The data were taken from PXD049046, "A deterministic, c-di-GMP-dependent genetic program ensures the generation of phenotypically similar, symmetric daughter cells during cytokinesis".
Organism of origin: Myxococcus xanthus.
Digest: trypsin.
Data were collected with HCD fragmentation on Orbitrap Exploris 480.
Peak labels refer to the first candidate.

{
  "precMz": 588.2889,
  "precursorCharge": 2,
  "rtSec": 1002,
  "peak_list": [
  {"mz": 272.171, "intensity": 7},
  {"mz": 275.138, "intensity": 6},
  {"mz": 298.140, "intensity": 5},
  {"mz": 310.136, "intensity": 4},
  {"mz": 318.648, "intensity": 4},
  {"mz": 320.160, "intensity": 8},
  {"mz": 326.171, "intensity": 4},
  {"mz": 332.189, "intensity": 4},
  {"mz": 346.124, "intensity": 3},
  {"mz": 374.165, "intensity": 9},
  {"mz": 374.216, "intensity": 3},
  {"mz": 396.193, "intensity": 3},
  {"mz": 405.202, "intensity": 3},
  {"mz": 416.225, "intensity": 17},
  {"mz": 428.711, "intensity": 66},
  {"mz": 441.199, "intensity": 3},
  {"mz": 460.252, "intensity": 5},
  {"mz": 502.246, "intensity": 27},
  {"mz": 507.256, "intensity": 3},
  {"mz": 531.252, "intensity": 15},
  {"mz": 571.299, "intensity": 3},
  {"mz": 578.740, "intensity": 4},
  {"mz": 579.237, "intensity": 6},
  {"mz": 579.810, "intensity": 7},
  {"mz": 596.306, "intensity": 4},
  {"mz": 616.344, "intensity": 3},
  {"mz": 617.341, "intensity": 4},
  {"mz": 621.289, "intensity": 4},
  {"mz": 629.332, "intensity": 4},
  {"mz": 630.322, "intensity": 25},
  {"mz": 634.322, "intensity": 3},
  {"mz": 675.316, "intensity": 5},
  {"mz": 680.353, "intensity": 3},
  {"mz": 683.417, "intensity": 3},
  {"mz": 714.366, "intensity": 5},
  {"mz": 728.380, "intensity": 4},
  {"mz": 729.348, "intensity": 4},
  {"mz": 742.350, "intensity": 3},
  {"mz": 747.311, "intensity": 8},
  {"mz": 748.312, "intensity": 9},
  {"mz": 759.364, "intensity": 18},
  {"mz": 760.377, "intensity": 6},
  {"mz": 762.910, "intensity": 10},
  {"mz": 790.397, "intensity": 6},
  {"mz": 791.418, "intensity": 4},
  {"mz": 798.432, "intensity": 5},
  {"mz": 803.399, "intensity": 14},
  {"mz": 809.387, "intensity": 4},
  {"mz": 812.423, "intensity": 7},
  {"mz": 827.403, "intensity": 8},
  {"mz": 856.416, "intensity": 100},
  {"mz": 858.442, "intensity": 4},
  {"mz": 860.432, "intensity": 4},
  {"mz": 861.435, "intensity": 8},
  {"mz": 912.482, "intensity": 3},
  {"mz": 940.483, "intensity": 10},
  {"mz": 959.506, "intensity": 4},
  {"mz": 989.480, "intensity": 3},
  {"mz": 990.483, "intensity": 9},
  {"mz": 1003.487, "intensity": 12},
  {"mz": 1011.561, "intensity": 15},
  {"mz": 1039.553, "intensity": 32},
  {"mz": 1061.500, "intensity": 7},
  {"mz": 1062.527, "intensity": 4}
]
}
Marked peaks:
  272.17 y2 +PR
  416.23 y4 +GS
  531.25 y5 +D
  630.32 y6 +V
  759.36 y7 +E
  856.42 y8 +P
  428.71 y8^2
  1003.49 y9 +F
  502.25 y9^2
  320.16 b3 +TAF
  326.17 int(PEV)
  441.20 int(PEVD)
Interpretation: TAFPEVDGSPR 99%
PTMs: none
Calculated monoisotopic mass: 1174.5619 Da
Error: +1.2 ppm
Bond coverage: 7 of 10
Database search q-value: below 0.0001
Source protein: Non-ribosomal peptide synthase MxaA (MXAN_4525, Q1D3T0)
Organism: Myxococcus xanthus
Neutral mass: 1174.563 Da